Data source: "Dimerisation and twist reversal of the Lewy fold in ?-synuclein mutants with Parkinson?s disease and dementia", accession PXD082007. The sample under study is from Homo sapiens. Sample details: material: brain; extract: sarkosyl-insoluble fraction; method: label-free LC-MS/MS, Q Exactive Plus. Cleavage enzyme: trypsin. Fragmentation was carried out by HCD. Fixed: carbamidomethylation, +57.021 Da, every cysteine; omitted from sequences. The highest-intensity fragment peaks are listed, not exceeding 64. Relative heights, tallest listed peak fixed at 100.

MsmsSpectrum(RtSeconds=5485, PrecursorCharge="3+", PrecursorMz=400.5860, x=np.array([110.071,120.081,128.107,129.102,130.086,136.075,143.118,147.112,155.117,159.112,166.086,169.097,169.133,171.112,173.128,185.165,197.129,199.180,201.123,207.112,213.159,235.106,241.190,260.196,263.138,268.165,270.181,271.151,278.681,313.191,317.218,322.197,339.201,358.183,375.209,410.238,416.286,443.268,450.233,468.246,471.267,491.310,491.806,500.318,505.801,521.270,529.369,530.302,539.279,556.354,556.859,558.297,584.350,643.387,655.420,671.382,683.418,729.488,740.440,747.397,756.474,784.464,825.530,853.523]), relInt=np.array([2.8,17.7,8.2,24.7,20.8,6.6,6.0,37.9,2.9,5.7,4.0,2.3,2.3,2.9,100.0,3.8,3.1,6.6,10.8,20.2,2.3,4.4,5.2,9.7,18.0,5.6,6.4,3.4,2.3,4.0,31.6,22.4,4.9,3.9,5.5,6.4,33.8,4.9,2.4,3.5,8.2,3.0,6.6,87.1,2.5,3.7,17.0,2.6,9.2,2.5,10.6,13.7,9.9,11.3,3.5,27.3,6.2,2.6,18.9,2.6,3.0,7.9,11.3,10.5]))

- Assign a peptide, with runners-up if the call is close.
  {"SINRSLIVGLK": "99%"}

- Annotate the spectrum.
    147.112 y(1)
  260.196 y(2)
  317.218 y(3)
  159.112 y(3)++
  416.286 y(4)
  529.369 y(5)
  729.488 y(7)
  500.318 y(9)++
  556.859 y(10)++
  201.123 b(2)
  471.267 b(4)
  558.297 b(5)
  671.382 b(6)
  784.464 b(7)
  129.102 y(1)-H2O
  130.086 y(1)-NH3
  491.310 y(9)-H2O++
  491.806 y(9)-NH3++
  173.128 a(2)
  443.268 a(4)
  530.302 a(5)
  643.387 a(6)
  756.474 a(7)
  143.118 internal GL-CO
  171.112 internal GL
  185.165 internal IV-CO
  213.159 internal IV
  270.181 internal IVG
  271.151 internal NR
  358.183 internal NRS

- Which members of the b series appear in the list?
  b2, b4, b5, b6 and b7.

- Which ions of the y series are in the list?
  y1, y2, y3, y4, y5, y7, y9 and y10.

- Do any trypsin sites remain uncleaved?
  1 missed: after R4.